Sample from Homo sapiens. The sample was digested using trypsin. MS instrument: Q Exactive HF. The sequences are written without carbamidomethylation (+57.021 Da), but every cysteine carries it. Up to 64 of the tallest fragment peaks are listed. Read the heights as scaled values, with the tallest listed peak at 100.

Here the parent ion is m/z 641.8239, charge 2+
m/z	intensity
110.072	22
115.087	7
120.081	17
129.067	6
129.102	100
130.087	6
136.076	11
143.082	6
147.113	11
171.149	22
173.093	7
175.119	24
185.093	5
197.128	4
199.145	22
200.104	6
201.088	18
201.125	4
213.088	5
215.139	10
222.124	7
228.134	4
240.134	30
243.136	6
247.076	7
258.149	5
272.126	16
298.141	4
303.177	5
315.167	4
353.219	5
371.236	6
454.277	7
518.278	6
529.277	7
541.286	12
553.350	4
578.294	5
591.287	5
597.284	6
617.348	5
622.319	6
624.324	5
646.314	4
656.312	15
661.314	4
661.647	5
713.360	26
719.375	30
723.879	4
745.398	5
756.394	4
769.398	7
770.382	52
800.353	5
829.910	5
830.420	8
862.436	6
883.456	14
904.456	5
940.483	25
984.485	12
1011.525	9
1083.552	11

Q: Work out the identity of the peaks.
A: y1+ 175.119, y2+ 303.177, y4+ 529.277, y6+ 713.360, y7+ 770.382, y8+ 883.456, y9+ 940.483, y10+ 1011.525, b2+ 201.088, b3+ 272.126, a2+ 173.093, internal AAG 200.104, internal GLG 228.134

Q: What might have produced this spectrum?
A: AEAAGLGPSPEQR
Chance of being right: 99%